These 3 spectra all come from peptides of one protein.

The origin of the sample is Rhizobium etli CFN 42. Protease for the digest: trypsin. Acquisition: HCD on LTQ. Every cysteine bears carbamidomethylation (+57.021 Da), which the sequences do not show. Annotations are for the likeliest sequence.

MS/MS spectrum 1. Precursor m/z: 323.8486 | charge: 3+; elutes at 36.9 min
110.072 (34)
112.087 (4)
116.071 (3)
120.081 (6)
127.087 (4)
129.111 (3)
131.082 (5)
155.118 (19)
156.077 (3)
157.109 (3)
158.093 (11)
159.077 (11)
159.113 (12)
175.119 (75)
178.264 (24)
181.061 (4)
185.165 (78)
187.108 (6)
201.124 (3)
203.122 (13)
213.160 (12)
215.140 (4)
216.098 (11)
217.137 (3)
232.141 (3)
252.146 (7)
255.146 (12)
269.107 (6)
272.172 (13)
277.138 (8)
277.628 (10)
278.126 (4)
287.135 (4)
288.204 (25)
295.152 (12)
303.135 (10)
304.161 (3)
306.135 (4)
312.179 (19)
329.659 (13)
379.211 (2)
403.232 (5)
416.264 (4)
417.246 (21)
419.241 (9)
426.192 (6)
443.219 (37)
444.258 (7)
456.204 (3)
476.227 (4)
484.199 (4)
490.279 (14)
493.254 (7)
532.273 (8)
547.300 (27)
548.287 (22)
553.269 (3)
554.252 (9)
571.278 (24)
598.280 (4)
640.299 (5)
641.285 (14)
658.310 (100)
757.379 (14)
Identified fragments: 175.119 -> y1, 312.179 -> y2, 443.219 -> y3, 571.278 -> y4, 658.310 -> y5, 329.659 -> y5++, 757.379 -> y6, 213.160 -> b2, 157.109 -> y1-H2O, 158.093 -> y1-NH3, 295.152 -> y2-NH3, 426.192 -> y3-NH3, 553.269 -> y4-H2O, 554.252 -> y4-NH3, 277.628 -> y4-NH3++, 640.299 -> y5-H2O, 641.285 -> y5-NH3, 185.165 -> a2, 159.113 -> int(VS-CO), 187.108 -> int(VS), 216.098 -> int(SQ), 269.107 -> int(MH), 484.199 -> int(SQMH), 110.072 -> imm. H, 112.087 -> imm. R-NH3
Rank 1: VIVSQMHR (very high)

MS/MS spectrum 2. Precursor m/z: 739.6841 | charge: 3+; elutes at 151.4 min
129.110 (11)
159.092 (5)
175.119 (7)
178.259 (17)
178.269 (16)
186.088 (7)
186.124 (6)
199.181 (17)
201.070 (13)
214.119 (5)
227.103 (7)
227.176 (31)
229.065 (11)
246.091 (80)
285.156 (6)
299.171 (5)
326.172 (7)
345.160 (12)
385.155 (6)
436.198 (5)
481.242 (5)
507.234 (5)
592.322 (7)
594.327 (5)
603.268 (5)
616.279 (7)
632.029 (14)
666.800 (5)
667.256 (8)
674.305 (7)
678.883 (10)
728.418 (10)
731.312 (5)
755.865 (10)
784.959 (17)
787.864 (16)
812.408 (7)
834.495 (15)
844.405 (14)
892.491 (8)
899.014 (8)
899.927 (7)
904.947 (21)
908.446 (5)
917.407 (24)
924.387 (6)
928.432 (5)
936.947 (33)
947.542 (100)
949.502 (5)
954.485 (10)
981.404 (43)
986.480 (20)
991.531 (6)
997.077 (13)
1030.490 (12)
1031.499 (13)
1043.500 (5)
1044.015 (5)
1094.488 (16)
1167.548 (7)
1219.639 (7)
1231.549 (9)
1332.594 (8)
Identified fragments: 175.119 -> y1, 436.198 -> y4, 507.234 -> y5, 924.387 -> y8, 981.404 -> y9, 1094.488 -> y10, 1231.549 -> y11, 616.279 -> y11++, 1332.594 -> y12, 666.800 -> y12++, 787.864 -> y14++, 844.405 -> y15++, 936.947 -> y17++, 1043.500 -> y19++, 246.091 -> b2, 345.160 -> b3, 603.268 -> y6-CH4SO, 674.305 -> y7-CH4SO, 917.407 -> y9-CH4SO, 1030.490 -> y10-CH4SO, 1167.548 -> y11-CH4SO, 755.865 -> y14-CH4SO++, 812.408 -> y15-CH4SO++, 899.927 -> y16-NH3++, 904.947 -> y17-CH4SO++, 928.432 -> y17-NH3++, 229.065 -> b2-NH3, 385.155 -> b4-NH3, 186.088 -> int(GQ), 186.124 -> int(NV-CO), 199.181 -> int(IL-CO), 214.119 -> int(NV), 227.176 -> int(IL), 285.156 -> int(VGQ), 299.171 -> int(GQI), 481.242 -> int(LETH), 159.092 -> imm. W, 1031.499 -> y10-CH4SO 13C
Rank 1: MNVGQILETHLGWACAGM(+15.99)GR (very high)

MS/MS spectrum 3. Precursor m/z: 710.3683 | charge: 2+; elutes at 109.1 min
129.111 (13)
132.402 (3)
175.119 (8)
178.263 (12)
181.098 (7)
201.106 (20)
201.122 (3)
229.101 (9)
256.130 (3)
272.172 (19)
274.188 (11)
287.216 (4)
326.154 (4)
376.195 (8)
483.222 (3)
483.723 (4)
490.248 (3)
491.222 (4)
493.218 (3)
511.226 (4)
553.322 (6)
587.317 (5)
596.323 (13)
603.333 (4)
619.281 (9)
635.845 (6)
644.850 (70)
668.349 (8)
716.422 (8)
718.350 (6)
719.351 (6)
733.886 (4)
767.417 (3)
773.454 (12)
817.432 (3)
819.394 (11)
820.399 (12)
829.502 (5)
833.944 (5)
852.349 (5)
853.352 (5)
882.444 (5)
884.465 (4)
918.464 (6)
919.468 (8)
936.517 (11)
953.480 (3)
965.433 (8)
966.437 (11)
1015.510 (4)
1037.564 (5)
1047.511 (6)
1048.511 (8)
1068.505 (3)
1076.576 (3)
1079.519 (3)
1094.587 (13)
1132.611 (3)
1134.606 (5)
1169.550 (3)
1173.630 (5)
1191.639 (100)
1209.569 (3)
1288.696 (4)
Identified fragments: 175.119 -> y1, 274.188 -> y2, 773.454 -> y7, 936.517 -> y8, 1037.564 -> y9, 1094.587 -> y10, 1191.639 -> y11, 596.323 -> y11++, 1288.696 -> y12, 644.850 -> y12++, 229.101 -> b2, 326.154 -> b3, 1076.576 -> y10-H2O, 1173.630 -> y11-H2O, 587.317 -> y11-H2O++, 635.845 -> y12-H2O++, 201.106 -> a2, 256.130 -> int(PGT)
Rank 1: MPPGTYGTIVEVR (very high)

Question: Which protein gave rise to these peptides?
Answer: DNA-directed RNA polymerase subunit beta (rpoB, Q2K9M4).

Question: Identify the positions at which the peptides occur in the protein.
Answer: VIVSQMHR (152-159), MPPGTYGTIVEVR (929-941), MNVGQILETHLGWACAGMGR (1129-1148).

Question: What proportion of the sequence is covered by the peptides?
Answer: They account for 41 of the protein's 1379 residues (3%).